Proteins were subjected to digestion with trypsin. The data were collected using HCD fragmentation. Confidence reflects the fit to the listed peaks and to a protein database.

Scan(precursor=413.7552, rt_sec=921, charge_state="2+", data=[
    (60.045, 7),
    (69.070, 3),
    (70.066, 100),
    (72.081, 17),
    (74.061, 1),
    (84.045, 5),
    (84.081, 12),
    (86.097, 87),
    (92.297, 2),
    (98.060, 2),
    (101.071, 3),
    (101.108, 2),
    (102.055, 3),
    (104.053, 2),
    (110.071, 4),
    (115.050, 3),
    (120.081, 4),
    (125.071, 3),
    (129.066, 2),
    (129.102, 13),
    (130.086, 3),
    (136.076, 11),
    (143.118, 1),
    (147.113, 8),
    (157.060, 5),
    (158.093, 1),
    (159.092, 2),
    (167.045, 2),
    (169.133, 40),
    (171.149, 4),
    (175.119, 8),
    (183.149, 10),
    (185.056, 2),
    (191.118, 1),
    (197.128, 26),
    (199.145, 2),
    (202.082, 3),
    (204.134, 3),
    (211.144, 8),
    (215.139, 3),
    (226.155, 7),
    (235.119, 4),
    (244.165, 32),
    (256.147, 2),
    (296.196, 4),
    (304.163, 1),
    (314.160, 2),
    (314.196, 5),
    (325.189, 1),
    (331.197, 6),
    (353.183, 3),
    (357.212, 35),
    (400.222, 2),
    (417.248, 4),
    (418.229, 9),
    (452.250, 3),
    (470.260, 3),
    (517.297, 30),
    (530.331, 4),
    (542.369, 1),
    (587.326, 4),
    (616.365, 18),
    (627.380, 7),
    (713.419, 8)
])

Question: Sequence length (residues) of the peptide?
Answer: It has 8 residues.

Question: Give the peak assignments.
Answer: y1+ +K = 147.113; y2+ +P = 244.165; y3+ +S = 331.197; y4+ +S = 418.229; y5+ +V = 517.297; y6+ +V = 616.365; y7+ +P = 713.419; y7++ = 357.212; b2+ +IP = 211.144; y1-H2O+ = 129.102; y1-NH3+ = 130.086; y2-H2O+ = 226.155; y4-H2O+ = 400.222; a2+ = 183.149; internal PV-CO = 169.133; internal VV-CO = 171.149; internal PV = 197.128; internal VV = 199.145; internal PVV = 296.196; internal PVVSS = 470.260; imm(S) = 60.045; imm(P) = 70.066; imm(V) = 72.081; imm(K-NH3) = 84.081; imm(L/I) = 86.097; imm(K) = 101.108

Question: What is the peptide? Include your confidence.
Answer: IPVVSSPK 99%

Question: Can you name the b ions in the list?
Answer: b2.

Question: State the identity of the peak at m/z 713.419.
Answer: m/z 713.419 is y7+: the last 7 residues (PVVSSPK), charge 1+.

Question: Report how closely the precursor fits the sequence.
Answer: Referenced to the computed m/z of 413.7553, the error is -0.2 ppm.